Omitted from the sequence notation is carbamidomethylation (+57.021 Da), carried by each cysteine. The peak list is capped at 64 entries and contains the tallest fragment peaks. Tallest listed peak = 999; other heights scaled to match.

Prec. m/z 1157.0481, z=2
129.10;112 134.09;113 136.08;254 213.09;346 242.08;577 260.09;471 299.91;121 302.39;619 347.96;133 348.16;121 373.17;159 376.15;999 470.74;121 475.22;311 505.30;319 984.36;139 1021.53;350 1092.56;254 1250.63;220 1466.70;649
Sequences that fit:
- DSGLPDYVTDSAASATAWTTGVK: 0.90
Modifications: none | Formula: C100H153N25O38 | Theoretical neutral mass: 2312.0808 Da | Matched intensity: 79% | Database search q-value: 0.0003 | Stretches of unproven order: D1-G3, P5-V8, T9-D10, S11-A12, S14-W18, T19-K23
Fragment matches:
505.30 → y5
1021.53 → y10
1092.56 → y11
1250.63 → y13
1466.70 → y15
260.09 → b3
373.17 → b4
129.10 → y1-H2O
242.08 → b3-H2O
213.09 → int PD
376.15 → int PDY
475.22 → int PDYV
136.08 → Y immonium

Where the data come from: Protein cleavage by trypsin. Measured on Orbitrap Fusion. Processing: isotope clusters collapsed and converted to charge 1; other peaks left as measured.